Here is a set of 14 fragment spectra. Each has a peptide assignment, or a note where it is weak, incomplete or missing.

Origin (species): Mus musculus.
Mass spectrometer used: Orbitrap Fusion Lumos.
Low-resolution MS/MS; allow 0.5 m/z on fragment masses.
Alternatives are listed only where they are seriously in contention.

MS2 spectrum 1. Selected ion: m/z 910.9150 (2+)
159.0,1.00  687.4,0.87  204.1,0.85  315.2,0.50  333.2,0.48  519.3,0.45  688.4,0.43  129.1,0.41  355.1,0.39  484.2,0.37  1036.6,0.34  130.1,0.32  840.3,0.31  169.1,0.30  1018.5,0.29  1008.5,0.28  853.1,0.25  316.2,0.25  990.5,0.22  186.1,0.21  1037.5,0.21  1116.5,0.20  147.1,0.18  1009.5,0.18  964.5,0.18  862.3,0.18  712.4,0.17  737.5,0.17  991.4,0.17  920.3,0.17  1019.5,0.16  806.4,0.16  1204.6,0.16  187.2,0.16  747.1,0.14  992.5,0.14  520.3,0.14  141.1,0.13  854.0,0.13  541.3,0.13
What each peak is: y1-H2O (129.1), y1 (147.1), Imm-W (159.0), y2-H2O (186.1), y2 (204.1), y3-H2O (315.2), y3 (333.2), y4 (519.3), y4 M+1 (520.3), y6 (687.4), y6 M+1 (688.4), y13 2+ (712.4), y14-H3PO4 2+ (747.1), b8-H3PO4 (840.3), precursor-H3PO4 2+ (862.3), b8-H2O (920.3), b10-H3PO4 (1036.6), b10-H3PO4 M+1 (1037.5), b10-H2O (1116.5), b12-H3PO4 (1204.6)
What it could be:
  ETS(ph)PTRGEPVPAWEGK - 0.80
  ET(ph)SPTRGEPVPAWEGK - 0.10
From protein: Microtubule-associated protein 1A (Map1a, Q9QYR6)
Protein's organism: Mus musculus

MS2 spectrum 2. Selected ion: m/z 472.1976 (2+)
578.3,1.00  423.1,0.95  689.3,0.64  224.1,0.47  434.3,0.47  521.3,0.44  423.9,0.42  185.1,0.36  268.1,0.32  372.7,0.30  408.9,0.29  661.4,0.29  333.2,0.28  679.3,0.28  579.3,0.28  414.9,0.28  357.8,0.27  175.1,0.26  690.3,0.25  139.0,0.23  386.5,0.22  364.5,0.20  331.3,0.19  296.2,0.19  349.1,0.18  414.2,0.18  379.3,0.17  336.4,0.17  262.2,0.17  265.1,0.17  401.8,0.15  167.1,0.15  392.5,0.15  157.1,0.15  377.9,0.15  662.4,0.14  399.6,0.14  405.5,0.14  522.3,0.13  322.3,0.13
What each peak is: y1-H2O (157.1), b2-H3PO4 (167.1), y1 (175.1), y2 (262.2), b2 (265.1), b3-H3PO4 (268.1), y3 (333.2), y4 (434.3), y5 (521.3), y5 M+1 (522.3), y6 (578.3), y6 M+1 (579.3), y7-H2O (661.4), y7 (679.3)
What it could be:
  S(ph)PTGSTASR - 0.90
  SPT(ph)GSTASR - 0.05
Bonds covered: 7 of 8
From protein: CLIP-associating protein 1 (Clasp1, Q80TV8)
Protein's organism: Mus musculus

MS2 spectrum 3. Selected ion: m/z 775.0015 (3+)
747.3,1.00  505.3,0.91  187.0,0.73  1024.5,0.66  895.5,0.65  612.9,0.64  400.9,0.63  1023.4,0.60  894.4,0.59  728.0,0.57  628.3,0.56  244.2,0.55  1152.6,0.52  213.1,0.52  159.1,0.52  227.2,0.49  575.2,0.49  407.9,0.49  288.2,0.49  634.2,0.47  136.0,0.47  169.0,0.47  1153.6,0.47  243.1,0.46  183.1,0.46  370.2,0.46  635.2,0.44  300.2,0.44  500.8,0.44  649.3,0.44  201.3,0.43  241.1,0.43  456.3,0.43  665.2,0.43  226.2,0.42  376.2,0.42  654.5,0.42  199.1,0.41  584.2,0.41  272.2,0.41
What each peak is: no assignments
What it could be: no peptide assigned

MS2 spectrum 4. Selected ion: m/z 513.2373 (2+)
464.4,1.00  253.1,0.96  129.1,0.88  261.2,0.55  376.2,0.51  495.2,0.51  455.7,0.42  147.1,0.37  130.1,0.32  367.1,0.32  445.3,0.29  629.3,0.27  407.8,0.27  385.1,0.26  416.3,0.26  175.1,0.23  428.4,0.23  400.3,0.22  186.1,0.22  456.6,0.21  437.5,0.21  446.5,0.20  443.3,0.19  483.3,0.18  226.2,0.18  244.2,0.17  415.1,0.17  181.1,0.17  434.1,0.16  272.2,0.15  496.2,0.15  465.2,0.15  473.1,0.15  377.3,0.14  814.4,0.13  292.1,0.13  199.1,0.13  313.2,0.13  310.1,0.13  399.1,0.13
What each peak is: y1-H2O (129.1), y1 (147.1), y2-NH3 (244.2), y2 (261.2), y8-H3PO4 2+ (407.8), y7 2+ or y4-NH3 (428.4), y4 (445.3), precursor-H3PO4 2+ (464.4), b5-H3PO4 (483.3), y6-H3PO4 (629.3), y8-H3PO4 (814.4)
What it could be:
  LGKDS(ph)PSNK - 0.98
Bonds covered: 3 of 8

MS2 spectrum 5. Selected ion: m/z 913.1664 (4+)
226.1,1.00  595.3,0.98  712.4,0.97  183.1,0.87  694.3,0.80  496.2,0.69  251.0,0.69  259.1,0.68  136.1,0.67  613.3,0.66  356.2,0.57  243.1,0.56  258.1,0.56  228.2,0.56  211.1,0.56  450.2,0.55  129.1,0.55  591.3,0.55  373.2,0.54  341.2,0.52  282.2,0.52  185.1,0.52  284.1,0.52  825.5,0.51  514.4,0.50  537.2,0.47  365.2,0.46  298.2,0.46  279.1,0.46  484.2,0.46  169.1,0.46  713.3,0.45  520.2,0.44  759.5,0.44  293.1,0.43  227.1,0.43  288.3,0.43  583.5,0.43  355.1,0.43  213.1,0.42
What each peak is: no assignments
What it could be: no peptide assigned

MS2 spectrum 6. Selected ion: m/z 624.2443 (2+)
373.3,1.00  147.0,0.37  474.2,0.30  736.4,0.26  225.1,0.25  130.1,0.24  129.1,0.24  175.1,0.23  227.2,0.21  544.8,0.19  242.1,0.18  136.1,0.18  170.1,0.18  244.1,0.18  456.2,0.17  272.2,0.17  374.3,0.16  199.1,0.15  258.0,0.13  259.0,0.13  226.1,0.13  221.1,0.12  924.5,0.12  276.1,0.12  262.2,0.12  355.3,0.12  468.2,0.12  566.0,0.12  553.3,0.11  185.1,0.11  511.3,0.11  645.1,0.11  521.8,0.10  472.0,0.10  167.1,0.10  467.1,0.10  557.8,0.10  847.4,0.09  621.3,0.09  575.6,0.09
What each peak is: y1-H2O (129.1), y1-NH3 (130.1), y1 (147.0), y2 (276.1), y3 (373.3), y3 M+1 (374.3), y4-H2O (456.2), y4 (474.2), y5 (621.3), y6 (736.4), y7-NH3 (847.4)
What it could be:
  TS(ph)DQDFTPEK - 0.55
  T(ph)SDQDFTPEK - 0.40
From protein: Hepatoma-derived growth factor-related protein 2 (Hdgfl2, Q3UMU9)
Protein's organism: Mus musculus

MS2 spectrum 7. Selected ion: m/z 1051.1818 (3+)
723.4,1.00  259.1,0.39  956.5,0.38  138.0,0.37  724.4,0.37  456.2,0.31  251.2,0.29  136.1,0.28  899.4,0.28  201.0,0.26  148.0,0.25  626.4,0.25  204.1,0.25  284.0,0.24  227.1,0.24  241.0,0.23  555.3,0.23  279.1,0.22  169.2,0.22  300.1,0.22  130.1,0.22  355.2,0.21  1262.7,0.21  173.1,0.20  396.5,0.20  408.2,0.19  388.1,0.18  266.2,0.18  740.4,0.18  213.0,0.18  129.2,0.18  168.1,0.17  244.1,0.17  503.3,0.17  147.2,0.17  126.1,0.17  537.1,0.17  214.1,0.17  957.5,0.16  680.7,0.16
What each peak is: no assignments
What it could be: no reliable match

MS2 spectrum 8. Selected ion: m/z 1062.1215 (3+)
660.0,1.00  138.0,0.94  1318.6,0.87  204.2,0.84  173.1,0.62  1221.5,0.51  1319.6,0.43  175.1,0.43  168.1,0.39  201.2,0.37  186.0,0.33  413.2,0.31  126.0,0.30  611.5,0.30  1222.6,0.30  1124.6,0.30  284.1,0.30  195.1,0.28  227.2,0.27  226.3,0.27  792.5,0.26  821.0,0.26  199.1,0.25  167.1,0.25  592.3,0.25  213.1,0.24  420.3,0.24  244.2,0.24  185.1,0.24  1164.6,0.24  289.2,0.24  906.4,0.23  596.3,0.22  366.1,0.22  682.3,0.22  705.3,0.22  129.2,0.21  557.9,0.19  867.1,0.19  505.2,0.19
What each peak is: no assignments
What it could be: none found

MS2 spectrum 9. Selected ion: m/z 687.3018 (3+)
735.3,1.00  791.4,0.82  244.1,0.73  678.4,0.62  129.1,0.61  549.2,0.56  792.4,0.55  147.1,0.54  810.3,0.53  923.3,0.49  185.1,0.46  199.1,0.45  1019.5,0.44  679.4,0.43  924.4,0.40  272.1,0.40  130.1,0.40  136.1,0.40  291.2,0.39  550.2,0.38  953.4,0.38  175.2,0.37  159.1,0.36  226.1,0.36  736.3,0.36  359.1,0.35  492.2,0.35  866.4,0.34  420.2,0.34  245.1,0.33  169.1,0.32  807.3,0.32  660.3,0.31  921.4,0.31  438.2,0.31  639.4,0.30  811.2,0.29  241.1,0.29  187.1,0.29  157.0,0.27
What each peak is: no assignments
What it could be: no confident match

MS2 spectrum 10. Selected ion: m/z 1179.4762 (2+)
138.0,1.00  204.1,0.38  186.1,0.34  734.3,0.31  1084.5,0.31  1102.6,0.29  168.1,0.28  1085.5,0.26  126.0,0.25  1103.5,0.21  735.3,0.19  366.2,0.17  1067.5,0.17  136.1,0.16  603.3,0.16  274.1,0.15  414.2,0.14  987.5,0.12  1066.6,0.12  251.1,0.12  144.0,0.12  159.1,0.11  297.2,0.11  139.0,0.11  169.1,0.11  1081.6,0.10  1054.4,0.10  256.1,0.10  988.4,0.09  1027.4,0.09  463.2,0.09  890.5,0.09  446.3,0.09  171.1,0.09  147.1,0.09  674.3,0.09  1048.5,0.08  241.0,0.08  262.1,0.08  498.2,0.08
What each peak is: no assignments
What it could be: not identified

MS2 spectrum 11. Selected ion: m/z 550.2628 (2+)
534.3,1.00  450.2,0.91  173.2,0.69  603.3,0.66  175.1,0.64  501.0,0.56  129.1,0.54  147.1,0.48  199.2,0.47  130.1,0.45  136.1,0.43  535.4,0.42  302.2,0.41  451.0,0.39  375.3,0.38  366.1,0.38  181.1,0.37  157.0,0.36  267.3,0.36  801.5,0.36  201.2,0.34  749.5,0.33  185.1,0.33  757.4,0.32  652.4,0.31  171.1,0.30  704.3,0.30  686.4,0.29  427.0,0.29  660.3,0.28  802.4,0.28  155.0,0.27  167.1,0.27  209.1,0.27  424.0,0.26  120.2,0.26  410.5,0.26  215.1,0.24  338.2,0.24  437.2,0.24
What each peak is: Imm-Y (136.1), y1-H2O (157.0), a2 (173.2), y1 (175.1), b2 (201.2), y2 (338.2), y3 (437.2), y7 2+ (450.2), precursor-H3PO4 2+ (501.0), y4 (534.3), y4 M+1 (535.4), y5-H3PO4 (603.3), y6-H3PO4 (704.3), y7-H3PO4 (801.5)
What it could be:
  LSPTS(ph)PVYR - 0.95
Bonds covered: 5 of 8
From protein: Microtubule-associated tumor suppressor candidate 2 homolog (Mtus2, Q3UHD3)
Protein's organism: Mus musculus

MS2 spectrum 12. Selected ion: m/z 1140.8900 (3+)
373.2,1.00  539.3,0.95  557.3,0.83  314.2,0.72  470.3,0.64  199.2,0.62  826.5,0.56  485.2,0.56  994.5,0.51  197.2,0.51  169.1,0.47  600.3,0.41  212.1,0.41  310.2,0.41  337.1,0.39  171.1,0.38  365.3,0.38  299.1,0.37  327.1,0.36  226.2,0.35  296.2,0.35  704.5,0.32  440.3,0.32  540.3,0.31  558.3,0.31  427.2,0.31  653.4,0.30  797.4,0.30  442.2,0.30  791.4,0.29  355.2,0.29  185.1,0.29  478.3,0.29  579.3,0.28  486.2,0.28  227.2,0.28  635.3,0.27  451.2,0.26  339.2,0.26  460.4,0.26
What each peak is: no assignments
What it could be: no reliable match

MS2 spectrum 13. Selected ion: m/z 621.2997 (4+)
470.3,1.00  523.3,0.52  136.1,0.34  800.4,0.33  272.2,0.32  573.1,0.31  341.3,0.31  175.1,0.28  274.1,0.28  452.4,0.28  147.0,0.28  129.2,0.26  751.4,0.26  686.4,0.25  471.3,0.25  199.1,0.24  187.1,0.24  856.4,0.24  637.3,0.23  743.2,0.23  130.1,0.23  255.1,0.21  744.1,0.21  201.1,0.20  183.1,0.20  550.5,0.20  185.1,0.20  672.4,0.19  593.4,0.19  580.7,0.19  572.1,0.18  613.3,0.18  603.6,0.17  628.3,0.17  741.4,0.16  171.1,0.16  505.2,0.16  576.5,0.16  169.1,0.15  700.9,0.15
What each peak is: no assignments
What it could be: no confident match

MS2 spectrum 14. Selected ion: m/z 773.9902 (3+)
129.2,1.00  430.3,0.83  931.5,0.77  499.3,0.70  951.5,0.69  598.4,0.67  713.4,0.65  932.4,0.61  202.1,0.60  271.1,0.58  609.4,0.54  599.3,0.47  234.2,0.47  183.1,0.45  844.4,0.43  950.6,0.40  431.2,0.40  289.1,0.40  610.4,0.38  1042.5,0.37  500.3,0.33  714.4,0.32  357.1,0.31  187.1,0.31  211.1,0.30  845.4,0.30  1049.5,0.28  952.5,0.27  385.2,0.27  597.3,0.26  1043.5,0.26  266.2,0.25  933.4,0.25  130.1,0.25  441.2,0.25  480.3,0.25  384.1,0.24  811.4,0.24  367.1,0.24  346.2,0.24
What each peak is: no assignments
What it could be: unidentified